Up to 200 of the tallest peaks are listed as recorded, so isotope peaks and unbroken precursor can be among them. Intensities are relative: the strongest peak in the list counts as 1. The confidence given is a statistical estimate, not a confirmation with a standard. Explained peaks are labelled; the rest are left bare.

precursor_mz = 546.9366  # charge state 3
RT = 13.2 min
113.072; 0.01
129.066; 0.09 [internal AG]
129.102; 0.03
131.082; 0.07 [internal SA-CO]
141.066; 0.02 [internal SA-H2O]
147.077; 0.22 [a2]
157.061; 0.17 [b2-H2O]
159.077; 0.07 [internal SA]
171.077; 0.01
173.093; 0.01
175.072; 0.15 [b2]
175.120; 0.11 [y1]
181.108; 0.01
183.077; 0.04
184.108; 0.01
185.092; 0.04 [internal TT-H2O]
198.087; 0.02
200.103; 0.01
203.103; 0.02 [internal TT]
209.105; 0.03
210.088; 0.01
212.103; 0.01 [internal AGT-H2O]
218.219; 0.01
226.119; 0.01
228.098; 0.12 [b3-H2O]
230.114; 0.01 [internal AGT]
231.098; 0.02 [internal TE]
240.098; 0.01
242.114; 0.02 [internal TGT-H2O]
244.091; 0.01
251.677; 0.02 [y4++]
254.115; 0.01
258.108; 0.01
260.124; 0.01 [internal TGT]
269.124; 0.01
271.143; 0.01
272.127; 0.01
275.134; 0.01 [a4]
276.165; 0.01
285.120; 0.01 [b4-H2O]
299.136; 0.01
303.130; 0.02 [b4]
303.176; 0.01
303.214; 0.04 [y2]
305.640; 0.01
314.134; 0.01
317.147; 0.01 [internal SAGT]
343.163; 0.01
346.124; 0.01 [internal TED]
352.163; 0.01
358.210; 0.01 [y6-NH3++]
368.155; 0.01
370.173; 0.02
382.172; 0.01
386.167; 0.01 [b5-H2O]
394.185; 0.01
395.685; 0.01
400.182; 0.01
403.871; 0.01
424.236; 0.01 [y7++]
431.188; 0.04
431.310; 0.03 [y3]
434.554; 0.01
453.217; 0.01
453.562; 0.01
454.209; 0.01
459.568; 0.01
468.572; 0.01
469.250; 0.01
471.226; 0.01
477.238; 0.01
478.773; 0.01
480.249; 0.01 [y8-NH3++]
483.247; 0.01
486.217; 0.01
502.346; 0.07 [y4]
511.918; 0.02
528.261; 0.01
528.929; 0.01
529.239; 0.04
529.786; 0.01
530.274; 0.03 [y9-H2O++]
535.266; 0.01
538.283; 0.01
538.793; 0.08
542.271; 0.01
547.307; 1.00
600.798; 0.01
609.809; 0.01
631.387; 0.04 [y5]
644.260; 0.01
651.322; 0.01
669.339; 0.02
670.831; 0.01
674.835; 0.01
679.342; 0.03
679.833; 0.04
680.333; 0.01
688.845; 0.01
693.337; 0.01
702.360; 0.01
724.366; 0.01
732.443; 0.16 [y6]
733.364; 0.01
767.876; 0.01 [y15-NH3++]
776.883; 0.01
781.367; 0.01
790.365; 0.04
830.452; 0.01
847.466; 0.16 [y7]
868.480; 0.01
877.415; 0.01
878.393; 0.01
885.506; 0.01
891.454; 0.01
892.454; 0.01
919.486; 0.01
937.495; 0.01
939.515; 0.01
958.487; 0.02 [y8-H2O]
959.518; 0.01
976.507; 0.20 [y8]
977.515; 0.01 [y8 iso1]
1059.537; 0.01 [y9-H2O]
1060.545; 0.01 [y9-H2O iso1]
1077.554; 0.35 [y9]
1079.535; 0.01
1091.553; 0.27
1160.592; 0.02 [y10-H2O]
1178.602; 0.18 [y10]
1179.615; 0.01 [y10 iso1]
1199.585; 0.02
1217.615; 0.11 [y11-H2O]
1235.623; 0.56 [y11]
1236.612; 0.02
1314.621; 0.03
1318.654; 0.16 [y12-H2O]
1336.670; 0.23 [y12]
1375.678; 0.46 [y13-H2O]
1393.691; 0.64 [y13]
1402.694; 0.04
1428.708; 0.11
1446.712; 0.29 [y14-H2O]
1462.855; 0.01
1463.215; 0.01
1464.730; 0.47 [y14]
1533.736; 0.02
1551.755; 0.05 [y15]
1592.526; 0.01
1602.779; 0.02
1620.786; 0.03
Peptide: SSAGTGTTEDTEAKKR, 99%
Calculated mass: 1637.7857 Da; Mass error: +1.4 ppm; Cleavages seen: 15 of 15; Organism: Homo sapiens; Residues the ladder does not order: none

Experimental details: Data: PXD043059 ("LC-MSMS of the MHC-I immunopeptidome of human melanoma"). Sample origin: Homo sapiens. Enzyme field: none; sample not digested. The data come from orbitrap.